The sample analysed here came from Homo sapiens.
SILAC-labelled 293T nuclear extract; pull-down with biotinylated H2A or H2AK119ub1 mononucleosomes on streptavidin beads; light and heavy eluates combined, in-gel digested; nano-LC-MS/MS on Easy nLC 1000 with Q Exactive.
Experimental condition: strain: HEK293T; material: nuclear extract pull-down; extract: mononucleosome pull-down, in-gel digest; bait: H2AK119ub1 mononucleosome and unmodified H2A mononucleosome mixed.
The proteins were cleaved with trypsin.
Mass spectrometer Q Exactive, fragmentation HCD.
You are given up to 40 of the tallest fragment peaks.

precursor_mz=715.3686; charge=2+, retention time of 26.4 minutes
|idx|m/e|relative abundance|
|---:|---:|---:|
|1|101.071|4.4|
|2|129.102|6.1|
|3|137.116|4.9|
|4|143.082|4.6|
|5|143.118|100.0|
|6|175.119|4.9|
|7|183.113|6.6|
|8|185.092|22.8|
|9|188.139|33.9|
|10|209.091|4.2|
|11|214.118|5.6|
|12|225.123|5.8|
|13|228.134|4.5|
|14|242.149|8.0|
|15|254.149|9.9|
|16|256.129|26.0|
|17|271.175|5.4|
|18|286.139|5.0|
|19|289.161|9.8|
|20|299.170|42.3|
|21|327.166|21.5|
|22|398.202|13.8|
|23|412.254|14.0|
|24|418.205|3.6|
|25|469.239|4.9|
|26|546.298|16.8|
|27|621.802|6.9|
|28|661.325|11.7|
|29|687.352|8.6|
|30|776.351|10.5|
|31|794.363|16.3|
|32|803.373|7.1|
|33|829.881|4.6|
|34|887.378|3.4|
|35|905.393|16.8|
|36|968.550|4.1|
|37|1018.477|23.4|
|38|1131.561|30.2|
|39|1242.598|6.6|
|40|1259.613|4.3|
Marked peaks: {"imm. Q": 101.071, "a1": 143.118, "y1": 175.119, "int(QL)": 242.149, "a2": 271.175, "y2": 289.161, "b2": 299.170, "b3": 412.254, "y3": 418.205, "y4": 546.298, "y10-NH3++": 621.802, "y5": 661.325, "y6": 776.351, "y7-H2O": 887.378, "y7": 905.393, "y8": 1018.477, "y9": 1131.561, "y10-NH3": 1242.598, "y10": 1259.613}
Peptide: (cam)-LQLLEDDKENR [85%]
Modifications: carbamidomethylation on the N-terminus | Elemental formula: C59H100N18O23 | Calculated monoisotopic mass: 1428.7209 Da | Mass error: +1.2 ppm | Bond coverage: 10 of 10 | Protein match: Poly [ADP-ribose] polymerase 1 (PARP1, P09874) | Position in protein: 572-582 | Protein's organism: Homo sapiens | Observed mass: 1428.723 Da